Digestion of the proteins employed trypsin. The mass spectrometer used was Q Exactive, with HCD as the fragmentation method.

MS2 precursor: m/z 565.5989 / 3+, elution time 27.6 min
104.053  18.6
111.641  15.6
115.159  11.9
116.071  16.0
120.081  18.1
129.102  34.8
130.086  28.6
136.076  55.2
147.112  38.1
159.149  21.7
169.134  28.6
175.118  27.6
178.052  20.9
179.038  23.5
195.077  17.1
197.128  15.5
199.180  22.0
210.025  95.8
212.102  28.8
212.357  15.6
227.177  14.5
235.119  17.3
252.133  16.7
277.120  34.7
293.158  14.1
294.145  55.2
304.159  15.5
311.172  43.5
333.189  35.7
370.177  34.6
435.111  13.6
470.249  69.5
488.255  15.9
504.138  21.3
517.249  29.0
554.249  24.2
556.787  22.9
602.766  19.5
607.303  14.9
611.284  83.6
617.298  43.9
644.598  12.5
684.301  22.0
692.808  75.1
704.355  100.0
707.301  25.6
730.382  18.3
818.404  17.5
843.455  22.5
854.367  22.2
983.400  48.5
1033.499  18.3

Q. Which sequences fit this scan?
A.
#1 NPVYGMTNNPHHTGR 99%

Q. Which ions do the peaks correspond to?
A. 175.118 (y1+), 333.189 (y3+), 470.249 (y4+), 607.303 (y5+), 304.159 (y5++), 704.355 (y6+), 818.404 (y7+), 1033.499 (y9+), 517.249 (y9++), 611.284 (y11++), 692.808 (y12++), 212.102 (b2+), 311.172 (b3+), 602.766 (y11-NH3++), 684.301 (y12-NH3++), 195.077 (b2-NH3+), 293.158 (b3-H2O+), 294.145 (b3-NH3+), 169.134 (internal-PV-CO), 197.128 (internal-PV), 235.119 (internal-PH), 104.053 (imm. M), 136.076 (imm. Y)

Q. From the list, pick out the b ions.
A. b2 and b3.

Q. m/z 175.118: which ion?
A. What appears at m/z 175.118 is y1+, namely the last residue (R), charge 1+.

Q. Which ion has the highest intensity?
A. Peak at m/z 704.355, assigned y6+: the last 6 residues (PHHTGR), charge 1+.

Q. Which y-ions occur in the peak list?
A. y1, y3, y4, y5, y6, y7, y9, y11 and y12.